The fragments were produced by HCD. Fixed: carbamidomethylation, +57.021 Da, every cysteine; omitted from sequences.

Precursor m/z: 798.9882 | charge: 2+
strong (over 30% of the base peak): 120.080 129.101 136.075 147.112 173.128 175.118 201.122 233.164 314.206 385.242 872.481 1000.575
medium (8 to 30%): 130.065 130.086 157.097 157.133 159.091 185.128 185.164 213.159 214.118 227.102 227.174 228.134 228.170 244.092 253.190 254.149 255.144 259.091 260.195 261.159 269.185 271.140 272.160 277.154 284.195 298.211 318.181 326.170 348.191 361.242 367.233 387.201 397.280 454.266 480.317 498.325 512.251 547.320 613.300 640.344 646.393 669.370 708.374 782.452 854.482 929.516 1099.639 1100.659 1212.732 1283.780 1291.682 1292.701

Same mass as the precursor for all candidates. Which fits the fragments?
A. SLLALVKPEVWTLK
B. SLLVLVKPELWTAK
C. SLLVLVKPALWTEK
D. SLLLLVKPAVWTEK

A fits best.

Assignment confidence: 99%
Fragment ions: y(1)-H2O 129.101, y(1)-NH3 130.086, y(1) 147.112, int. LA-CO 157.133, imm W 159.091, a(2) 173.128, int. LA 185.128, int. LV-CO 185.164, b(2) 201.122, int. LV 213.159, int. PE 227.102, int. LL 227.174, int. VK 228.170, y(2) 260.195, int. ALV 284.195, int. LLA 298.211, b(3) 314.206, int. PEV 326.170, y(3) 361.242, b(4)-H2O 367.233, b(4) 385.242, int. VWT 387.201, int. LALV 397.280, int. VKPE 454.266, b(5)-H2O 480.317, b(5) 498.325, int. PEVW 512.251, y(4) 547.320, y(5) 646.393, y(7) 872.481, y(8) 1000.575, y(9) 1099.639, y(10) 1212.732